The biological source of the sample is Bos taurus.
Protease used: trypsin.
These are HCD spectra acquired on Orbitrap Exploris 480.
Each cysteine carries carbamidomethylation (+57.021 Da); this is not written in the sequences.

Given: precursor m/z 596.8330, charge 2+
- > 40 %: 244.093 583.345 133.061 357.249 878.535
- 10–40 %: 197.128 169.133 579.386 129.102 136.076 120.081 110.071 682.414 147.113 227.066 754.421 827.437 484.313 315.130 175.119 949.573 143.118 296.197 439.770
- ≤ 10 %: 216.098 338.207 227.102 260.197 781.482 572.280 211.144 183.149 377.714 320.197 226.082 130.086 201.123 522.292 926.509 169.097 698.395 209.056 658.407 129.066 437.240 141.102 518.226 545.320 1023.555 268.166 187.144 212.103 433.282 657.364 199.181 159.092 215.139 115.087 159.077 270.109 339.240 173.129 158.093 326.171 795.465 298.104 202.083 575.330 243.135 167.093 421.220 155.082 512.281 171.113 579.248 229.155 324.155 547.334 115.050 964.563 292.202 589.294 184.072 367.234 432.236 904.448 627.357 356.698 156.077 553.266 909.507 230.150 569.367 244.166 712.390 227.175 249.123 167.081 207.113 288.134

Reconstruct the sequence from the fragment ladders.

For the precursor at m/z 596.8330 in charge state 2+, the neutral mass is 1191.651 Da.

y series, read from the C-terminus, starting from water plus a proton (19.018):
y1 147.113: +128.095 = K
y2 260.197: +113.084 = L/I
y3 357.249: +97.052 = P
y5 583.345: +226.096 = a mass that would fit E + P
y6 682.414: +99.069 = V
y7 781.482: +99.068 = V
y8 878.535: +97.053 = P
y9 949.573: +71.038 = A
From the last y ion to the intact peptide (MH+): 243.09 = a mass that would fit D + Q, or E + N, or G + W

Starting from a proton (1.007), the b series reads from the N-terminus:
b2 244.093: +243.086 = a mass that would fit D + Q, or E + N, or G + W
b3 315.130: +71.037 = A

So far the sequence reads [243.086]APVV[226.096]PLK, with masses in place of the unread parts. L is written for L/I.

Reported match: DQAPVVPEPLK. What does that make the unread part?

DQ weighs 243.086, for the gap of 243.086.
PE weighs 226.095, for the gap of 226.096.
Its calculated mass is 1191.650 Da, and the precursor gives 1191.651.

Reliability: 0.99
Fragment ions:
y1 147.113
y2 260.197
y3 357.249
y5 583.345
y6 682.414
y7 781.482
y8 878.535
y8++ 439.770
y9 949.573
b2 244.093
b3 315.130
y1-H2O 129.102
y1-NH3 130.086
y3-H2O 339.240
b2-H2O 226.082
b2-NH3 227.066
b3-NH3 298.104
a2 216.098
internal-APV 268.166
internal-PVV 296.197
internal-PEP 324.155
internal-VPE 326.171
internal-APVV 367.234
internal-PEPL 437.240
internal-PVVPE 522.292